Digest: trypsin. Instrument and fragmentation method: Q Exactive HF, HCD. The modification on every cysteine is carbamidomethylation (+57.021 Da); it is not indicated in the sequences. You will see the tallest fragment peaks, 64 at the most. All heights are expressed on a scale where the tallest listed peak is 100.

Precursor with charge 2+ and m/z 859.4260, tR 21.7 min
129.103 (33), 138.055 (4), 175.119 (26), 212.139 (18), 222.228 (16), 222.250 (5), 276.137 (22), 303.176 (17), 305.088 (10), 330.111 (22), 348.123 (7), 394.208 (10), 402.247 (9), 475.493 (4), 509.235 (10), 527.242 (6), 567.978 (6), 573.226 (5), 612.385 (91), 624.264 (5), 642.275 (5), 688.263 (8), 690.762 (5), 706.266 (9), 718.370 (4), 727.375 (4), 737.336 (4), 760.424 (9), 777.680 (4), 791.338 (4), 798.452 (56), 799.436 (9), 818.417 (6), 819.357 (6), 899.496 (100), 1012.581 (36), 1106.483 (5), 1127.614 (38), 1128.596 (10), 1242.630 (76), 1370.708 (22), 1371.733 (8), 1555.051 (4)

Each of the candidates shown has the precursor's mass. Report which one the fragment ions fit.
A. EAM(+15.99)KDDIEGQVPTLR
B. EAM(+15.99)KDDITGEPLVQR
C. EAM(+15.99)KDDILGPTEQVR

B = EAM(+15.99)KDDITGEPLVQR.

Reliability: high, 99%
Identified fragments:
175.119: y1
276.137: internal M(+15.99)K
303.176: y2
330.111: b3-H2O
348.123: b3
402.247: y3
573.226: b5-H2O
612.385: y5
642.275: b6-CH4SO
688.263: b6-H2O
706.266: b6
798.452: y7
819.357: b7
899.496: y8
1012.581: y9
1106.483: b10
1127.614: y10
1242.630: y11
1370.708: y12